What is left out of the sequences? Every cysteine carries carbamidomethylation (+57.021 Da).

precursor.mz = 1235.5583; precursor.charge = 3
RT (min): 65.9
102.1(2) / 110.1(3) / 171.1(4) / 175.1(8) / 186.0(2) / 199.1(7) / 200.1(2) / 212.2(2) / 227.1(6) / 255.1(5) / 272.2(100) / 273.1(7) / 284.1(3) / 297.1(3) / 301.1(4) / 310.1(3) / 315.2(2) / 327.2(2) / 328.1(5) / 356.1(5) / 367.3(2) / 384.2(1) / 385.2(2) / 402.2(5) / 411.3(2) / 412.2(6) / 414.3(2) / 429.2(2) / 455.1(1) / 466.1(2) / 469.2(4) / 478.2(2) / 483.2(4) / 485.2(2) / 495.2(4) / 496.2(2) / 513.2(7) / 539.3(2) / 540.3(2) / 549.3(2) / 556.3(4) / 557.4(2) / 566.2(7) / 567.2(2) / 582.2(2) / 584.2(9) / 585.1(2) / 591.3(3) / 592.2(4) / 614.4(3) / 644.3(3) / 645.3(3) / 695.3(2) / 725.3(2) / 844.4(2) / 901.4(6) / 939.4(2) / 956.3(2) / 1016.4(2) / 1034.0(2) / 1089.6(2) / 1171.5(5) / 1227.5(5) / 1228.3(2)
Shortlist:
1. TPEGQAPEEIIM(ox)DQHEEVEAVEPNDSAEQVDPR | very likely
Modified residues: oxidation on M12; Molecular formula: C153H238N42O63S; Calculated mass: 3703.6432 Da; Cleavages seen: 10 of 32; Measured neutral mass: 3703.653 Da; Order not fixed by the main ion series: T1-P2, P7-E9, I10-E22, P23-D25, S26-D31
Peak identities: {"y1 +R": 175.1, "y2 +P": 272.2, "y8": 901.4, "y11 +PND": 1227.5, "b2 +TP": 199.1, "b3 +E": 328.1, "b4 +G": 385.2, "b5 +Q": 513.2, "b6 +A": 584.2, "b9 +PEE": 939.4, "y2-NH3": 255.1, "y4-NH3": 469.2, "b3-H2O": 310.1, "b5-H2O": 495.2, "a2": 171.1, "a6": 556.3, "H immonium": 110.1, "b5-H2O isotope": 496.2, "b6 isotope": 585.1, "y11 isotope": 1228.3}

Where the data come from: Origin (species): Salmonella phage SPN3US. Sample details: material: cells; medium: M9CA medium with glucose. Proteins were subjected to digestion with trypsin. What were the spectra measured on? Orbitrap Fusion Lumos. Fragments were measured at unit resolution, so match them within 0.5 m/z.